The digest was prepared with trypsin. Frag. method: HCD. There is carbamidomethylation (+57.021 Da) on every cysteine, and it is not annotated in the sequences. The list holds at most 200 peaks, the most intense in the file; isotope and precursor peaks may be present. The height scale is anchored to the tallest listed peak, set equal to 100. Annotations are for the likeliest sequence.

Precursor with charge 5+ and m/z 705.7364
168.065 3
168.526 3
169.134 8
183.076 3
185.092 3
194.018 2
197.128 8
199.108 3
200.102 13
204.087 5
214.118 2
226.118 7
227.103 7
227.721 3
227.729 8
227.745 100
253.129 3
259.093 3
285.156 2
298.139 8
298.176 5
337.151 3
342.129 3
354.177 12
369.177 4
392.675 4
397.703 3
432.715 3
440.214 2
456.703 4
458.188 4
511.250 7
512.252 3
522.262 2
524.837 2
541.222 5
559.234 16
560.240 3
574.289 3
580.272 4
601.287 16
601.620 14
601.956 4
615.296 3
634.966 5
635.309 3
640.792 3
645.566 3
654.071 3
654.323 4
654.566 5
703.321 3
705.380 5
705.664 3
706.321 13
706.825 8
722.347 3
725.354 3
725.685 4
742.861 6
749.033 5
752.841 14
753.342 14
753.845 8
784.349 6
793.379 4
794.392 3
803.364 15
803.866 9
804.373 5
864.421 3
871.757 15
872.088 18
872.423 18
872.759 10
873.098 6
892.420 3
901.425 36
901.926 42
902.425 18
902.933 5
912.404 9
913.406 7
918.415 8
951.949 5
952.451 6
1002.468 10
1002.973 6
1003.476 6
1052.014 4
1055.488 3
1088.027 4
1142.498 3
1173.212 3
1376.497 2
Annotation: 183.076 is b2-NH3, 200.102 is b2, 214.118 is int AAA, 226.118 is int PAG, 285.156 is int AAAA, 298.139 is int PEA, 298.176 is int TPV, 354.177 is int PQQ, 369.177 is int PEAA, 440.214 is int PEAAA, 458.188 is b4, 511.250 is int PEAAAA, 512.252 is int PEAAAA iso1, 541.222 is b5-H2O, 559.234 is b5, 560.240 is b5 iso1, 580.272 is int PQQPE, 601.287 is y17^3, 601.620 is y17^3 iso1, 601.956 is y17^3 iso2, 634.966 is y18^3, 725.354 is y21^3, 725.685 is y21^3 iso1, 749.033 is y22^3, 752.841 is y14^2, 753.342 is y14^2 iso1, 753.845 is y14^2 iso2, 784.349 is b7, 803.364 is y15^2, 803.866 is y15^2 iso1, 804.373 is y15^2 iso2, 871.757 is y26^3, 872.088 is y26^3 iso1, 872.423 is y26^3 iso2, 872.759 is y26^3 iso3, 892.420 is y17-H2O^2, 901.425 is y17^2, 901.926 is y17^2 iso1, 902.425 is y17^2 iso2, 902.933 is y17^2 iso3, 912.404 is b8, 913.406 is b8 iso1, 918.415 is y8, 951.949 is y18^2, 952.451 is y18^2 iso1, 1002.468 is y19^2, 1002.973 is y19^2 iso1, 1003.476 is y19^2 iso2, 1052.014 is y20^2, 1142.498 is y10
Candidate sequences: {"AQEETPQQPEAAAAVTTPVTPAGHSHPETNSNEK": "90%"}
Modifications: none
Error: +0.1 ppm
Bonds covered: 15 of 33
Order not shown by the fragments: A1-Q2, P6-Q7, P9-A12, P18-V19, P21-H24, S25-H26, P27-K34